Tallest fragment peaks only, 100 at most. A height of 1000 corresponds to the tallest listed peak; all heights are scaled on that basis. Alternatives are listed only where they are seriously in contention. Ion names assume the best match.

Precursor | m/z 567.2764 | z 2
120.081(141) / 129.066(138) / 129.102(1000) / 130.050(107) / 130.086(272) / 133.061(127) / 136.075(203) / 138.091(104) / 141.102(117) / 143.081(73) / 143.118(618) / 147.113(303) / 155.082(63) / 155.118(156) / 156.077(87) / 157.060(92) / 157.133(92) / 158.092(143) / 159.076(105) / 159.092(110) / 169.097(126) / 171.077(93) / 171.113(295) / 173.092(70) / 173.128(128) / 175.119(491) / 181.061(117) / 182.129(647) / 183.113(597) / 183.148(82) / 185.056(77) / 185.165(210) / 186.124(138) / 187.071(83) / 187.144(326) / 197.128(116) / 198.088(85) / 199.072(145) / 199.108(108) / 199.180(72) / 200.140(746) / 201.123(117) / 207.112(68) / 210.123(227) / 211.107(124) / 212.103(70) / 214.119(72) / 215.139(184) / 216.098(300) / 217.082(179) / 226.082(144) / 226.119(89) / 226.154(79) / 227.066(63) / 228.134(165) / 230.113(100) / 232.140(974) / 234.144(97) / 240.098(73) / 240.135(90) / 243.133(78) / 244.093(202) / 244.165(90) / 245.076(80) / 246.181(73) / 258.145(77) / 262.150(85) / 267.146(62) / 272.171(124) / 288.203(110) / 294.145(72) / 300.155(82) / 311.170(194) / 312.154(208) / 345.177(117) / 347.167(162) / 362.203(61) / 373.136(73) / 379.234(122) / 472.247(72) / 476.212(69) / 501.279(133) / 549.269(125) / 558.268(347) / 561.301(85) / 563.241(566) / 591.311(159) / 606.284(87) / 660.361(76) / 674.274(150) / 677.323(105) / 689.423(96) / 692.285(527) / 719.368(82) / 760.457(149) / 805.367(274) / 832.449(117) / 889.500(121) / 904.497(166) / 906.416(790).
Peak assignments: 175.119 [y1], 232.140 [y2], 347.167 [y3], 476.212 [y4], 563.241 [y5], 692.285 [y6], 805.367 [y7], 906.416 [y8], 228.134 [b2], 158.092 [y1-NH3], 674.274 [y6-H2O], 210.123 [b2-H2O], 211.107 [b2-NH3], 311.170 [b3-H2O], 312.154 [b3-NH3], 200.140 [a2], 558.268 [p-H2O^2]
Suggested sequence: QVTLESEDGR
Assignment confidence: 99%
Modified residues: none | Chemical formula: C45H76N14O20 | Source protein: Cadherin-16 (Cdh16, O88338) | Protein's organism: Mus musculus | Termini: one end was not made by the enzyme | Order not shown by the fragments: Q1-V2

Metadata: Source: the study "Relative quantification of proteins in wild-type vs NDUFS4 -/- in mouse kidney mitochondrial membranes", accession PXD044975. The sample was taken from Mus musculus. The study examines how loss of complex I subunit NDUFS4, in a mouse model of Leigh syndrome, affects complex I structure, assembly and function. This dataset gives label-free relative quantification of proteins in kidney mitochondrial membranes from wild-type and ndufs4 knockout littermates, with repeated injections of one sample per genotype. Kidney mitochondrial membranes (20 µg) digested with trypsin in 0.5% deoxycholate for 48 h; deoxycholate removed by ethyl acetate extraction; nano C18 reverse-phase LC, 84 min gradient; Q Exactive Plus, HCD top-10 DDA, label-free. Recorded for this sample: material: kidney mitochondrial membranes; genotype: wild type; health: healthy; time: age 4-5 weeks. The peptides result from digestion with trypsin. Fragmentation method: HCD.